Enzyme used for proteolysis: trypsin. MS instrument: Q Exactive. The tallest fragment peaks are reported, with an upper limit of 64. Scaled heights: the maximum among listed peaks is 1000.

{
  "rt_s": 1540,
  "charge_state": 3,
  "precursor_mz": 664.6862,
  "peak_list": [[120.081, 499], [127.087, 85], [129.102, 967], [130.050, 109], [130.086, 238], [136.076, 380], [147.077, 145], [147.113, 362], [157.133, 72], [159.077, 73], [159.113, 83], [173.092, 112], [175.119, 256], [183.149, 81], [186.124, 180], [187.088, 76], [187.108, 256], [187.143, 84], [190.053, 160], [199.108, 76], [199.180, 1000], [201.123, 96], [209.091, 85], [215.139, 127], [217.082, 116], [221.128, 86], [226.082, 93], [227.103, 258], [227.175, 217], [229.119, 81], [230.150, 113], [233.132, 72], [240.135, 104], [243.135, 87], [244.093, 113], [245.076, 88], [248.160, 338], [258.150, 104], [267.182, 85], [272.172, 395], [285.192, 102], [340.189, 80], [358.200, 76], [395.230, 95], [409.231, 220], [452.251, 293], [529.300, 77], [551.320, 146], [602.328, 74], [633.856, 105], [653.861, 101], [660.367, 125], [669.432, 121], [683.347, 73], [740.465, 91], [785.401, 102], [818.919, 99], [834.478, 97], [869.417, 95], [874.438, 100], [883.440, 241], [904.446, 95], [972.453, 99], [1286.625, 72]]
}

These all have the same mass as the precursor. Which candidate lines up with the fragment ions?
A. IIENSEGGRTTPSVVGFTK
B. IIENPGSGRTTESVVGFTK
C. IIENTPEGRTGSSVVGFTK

Result: A, IIENSEGGRTTPSVVGFTK.

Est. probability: 0.99
Annotated peaks:
199.180 → a(2)+
129.102 → y(1)-H2O+
120.081 → Imm-F
147.113 → y(1)+
248.160 → y(2)+
452.251 → y(4)+
883.440 → y(17)++
130.086 → y(1)-NH3+
409.231 → y(8)-NH3++
227.175 → b(2)+
551.320 → y(5)+
230.150 → y(2)-H2O+
244.093 → internal EGG
653.861 → y(13)++
874.438 → y(17)-H2O++
818.919 → y(16)++
834.478 → y(8)+
395.230 → y(3)+
226.082 → internal EGG-H2O